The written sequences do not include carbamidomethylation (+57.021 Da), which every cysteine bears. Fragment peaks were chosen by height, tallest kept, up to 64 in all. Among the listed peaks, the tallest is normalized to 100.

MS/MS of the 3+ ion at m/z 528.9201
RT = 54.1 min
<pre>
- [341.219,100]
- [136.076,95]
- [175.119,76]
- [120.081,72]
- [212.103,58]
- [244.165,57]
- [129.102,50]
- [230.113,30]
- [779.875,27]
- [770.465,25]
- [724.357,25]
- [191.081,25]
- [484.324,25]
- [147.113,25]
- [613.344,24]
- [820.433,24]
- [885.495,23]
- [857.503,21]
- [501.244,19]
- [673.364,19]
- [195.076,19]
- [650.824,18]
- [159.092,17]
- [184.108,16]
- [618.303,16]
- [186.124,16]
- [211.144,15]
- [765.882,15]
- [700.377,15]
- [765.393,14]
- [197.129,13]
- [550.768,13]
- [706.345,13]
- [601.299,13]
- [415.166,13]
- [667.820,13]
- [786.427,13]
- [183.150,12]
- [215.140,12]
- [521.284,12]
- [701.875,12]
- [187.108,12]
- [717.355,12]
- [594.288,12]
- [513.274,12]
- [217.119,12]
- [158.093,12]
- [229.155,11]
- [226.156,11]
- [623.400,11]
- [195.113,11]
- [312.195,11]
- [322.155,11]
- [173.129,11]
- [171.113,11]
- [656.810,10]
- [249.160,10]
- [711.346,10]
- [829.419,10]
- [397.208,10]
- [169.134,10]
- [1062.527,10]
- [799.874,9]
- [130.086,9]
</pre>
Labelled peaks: 175.12 y1+, 673.36 y5+, 820.43 y6+, 618.30 y10++, 711.35 y11++, 158.09 y1-NH3+, 322.16 a2+, 120.08 immonium F, 136.08 immonium Y, 159.09 immonium W
Putative IDs:
1. YWDGDKFEQIQR 90%
Mods: none
Error: +1.0 ppm
Explained intensity: 26%
Backbone bonds with an ion: 5 of 11
Observed mass: 1583.738 Da

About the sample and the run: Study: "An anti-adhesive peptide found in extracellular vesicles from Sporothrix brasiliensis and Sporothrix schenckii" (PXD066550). Organism(s): Sporothrix sp. EVs lyophilized, bead-lysed in 8 M urea, reduced (DTT), alkylated (iodoacetamide), trypsin-digested, stage-tip desalted; nanoLC C18 90-min gradient on Orbitrap Exploris 480, DDA with HCD. Digestion of the proteins employed trypsin. Tandem mass spectra were obtained on Orbitrap Exploris 480 by means of HCD fragmentation.